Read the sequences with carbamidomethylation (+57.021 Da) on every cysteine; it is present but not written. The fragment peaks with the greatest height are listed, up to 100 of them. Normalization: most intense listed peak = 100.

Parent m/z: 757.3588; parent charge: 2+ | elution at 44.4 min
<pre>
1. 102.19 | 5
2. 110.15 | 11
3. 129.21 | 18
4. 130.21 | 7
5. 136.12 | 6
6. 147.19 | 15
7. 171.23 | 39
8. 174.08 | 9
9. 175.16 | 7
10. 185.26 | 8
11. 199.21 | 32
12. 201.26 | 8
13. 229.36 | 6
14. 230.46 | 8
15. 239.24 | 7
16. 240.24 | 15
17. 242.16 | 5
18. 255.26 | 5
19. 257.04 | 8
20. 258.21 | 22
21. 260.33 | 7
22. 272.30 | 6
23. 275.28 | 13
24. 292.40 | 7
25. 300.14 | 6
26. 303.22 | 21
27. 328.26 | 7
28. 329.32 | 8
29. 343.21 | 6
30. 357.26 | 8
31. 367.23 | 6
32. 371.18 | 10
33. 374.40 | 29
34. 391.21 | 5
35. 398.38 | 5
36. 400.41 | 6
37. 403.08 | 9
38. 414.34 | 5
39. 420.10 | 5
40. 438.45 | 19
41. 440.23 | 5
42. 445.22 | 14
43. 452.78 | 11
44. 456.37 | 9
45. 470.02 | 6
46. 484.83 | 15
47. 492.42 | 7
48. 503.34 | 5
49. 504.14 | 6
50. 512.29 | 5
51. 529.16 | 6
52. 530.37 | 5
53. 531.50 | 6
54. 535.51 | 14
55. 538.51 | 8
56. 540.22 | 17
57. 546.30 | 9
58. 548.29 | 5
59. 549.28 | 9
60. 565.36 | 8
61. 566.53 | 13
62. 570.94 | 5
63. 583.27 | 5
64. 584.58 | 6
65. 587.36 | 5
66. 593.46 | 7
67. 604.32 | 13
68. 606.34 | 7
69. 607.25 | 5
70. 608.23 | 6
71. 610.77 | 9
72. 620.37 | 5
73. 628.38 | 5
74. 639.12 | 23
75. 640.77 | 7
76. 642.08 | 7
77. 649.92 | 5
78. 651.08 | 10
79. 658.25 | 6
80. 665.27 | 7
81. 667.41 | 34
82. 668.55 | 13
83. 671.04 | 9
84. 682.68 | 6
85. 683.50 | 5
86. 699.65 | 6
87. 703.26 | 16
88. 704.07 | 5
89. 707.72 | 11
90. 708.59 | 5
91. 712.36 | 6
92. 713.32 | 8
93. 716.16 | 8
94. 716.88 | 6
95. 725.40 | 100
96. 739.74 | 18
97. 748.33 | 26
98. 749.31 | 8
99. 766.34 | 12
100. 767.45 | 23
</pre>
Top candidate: VVEQ[Deamidated]MCVTQYQK 0.55; VVEQMCVTQYQK picked at isotope +1 0.35
Measured neutral mass: 1512.703 Da
Identified fragments, taking the likeliest candidate: 129.21 (y1-18), 136.12 (Y immonium), 147.19 (y1), 171.23 (a2), 199.21 (b2), 258.21 (y2-17), 275.28 (y2), 328.26 (b3), 440.23 (b4-17), 549.28 (y4-17), 667.41 (y5), 668.55 (y5 isotope), 748.33 (b6), 749.31 (b6 isotope), 766.34 (y6)

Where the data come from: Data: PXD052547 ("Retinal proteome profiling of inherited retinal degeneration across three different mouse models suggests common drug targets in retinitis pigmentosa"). Taxonomy: Mus musculus. Sample details: material: retina; genotype: RhoP23H/WT heterozygous; health: retinitis pigmentosa model (autosomal dominant). Protein digestion was performed with trypsin. For these measurements the instrument was Orbitrap Fusion Lumos and fragmentation was done by HCD. MS2 resolution: low (0.5 m/z tolerance).